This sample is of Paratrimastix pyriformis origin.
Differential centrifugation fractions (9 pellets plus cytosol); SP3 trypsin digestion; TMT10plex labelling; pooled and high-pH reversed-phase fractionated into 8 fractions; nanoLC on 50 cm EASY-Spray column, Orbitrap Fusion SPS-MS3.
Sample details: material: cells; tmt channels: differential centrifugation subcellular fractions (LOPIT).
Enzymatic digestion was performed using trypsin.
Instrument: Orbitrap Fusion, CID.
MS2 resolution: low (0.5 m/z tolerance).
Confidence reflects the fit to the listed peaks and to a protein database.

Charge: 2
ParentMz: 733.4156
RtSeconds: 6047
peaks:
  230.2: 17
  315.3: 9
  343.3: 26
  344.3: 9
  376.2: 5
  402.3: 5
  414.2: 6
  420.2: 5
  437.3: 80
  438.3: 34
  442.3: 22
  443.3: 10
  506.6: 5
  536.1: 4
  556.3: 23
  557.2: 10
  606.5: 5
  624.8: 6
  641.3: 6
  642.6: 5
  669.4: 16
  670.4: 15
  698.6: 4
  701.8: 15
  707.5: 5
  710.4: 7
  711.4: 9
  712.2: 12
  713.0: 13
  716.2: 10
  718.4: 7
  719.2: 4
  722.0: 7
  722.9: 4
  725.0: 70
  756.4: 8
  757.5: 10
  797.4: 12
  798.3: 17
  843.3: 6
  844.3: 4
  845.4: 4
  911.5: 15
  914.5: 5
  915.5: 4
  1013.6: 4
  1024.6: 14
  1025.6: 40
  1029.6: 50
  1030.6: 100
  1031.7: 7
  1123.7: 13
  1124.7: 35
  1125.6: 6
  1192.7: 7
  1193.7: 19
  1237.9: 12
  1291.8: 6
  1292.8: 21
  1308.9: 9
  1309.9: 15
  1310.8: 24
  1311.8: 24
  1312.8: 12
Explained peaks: 437.3: y3 +YVR; 710.4: y6 +SAD; 797.4: y7 +S; 1024.6: y9 +NL; 1123.7: y10 +V; 343.3: b1 +[+229.1629]-L; 442.3: b2 +V; 556.3: b3 +N; 669.4: b4 +L; 756.4: b5 +S; 914.5: b7 +SA; 1029.6: b8 +D; 1192.7: b9 +Y; 1291.8: b10 +V; 420.2: y3-17; 315.3: a1; 557.2: b3+i
Best match: [+229.1629]-LVNLSSADYVR
Match confidence: 0.99
Runners-up: nothing close
Mods: a TMT 6/10/11-plex tag on the N-terminus
Mass error: +1.9 ppm
Bonds covered: 9 of 10
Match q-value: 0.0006
Protein: Obg-like ATPase 1 (PAPYR_10130, A0ABQ8U9G6)
Protein positions: 244-254
Observed mass: 1464.817 Da